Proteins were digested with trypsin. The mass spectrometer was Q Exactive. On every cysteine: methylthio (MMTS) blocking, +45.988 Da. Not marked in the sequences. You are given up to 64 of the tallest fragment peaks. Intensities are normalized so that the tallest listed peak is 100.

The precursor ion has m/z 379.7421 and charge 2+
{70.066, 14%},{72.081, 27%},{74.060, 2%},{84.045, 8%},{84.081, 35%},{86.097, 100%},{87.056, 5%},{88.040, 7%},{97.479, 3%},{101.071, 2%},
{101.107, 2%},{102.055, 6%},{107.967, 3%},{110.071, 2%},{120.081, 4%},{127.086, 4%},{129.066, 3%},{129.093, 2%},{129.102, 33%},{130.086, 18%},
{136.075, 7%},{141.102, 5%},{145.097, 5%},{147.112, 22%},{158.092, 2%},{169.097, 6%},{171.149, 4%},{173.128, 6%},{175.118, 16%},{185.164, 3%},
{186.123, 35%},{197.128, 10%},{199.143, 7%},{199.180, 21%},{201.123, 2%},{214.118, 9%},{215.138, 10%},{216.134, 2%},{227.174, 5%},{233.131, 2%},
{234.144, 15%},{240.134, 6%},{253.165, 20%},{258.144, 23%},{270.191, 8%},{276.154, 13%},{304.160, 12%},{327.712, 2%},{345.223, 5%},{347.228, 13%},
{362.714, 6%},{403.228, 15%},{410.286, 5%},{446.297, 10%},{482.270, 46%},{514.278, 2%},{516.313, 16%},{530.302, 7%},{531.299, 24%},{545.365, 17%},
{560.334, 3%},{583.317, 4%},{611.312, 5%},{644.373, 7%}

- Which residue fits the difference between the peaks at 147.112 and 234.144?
  The gap equals 87.032 and corresponds to serine (S), which has a residue mass of 87.032.

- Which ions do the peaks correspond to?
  [(86.097, "Imm-L/I"), (186.123, "a2"), (84.081, "Imm-K-NH3"), (129.102, "y1-H2O"), (72.081, "Imm-V"), (147.112, "y1"), (130.086, "y1-NH3"), (545.365, "y5"), (234.144, "y2"), (347.228, "y3"), (215.138, "y4-NH3(2+)"), (446.297, "y4"), (214.118, "b2"), (87.056, "a1"), (216.134, "y2-H2O"), (101.107, "Imm-K")]

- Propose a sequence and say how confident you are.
  NVVVLSK, probability 99%

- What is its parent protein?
  Elongator complex protein 1 (IKI3, Q06706), residues 165 to 171.

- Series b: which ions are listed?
  b2.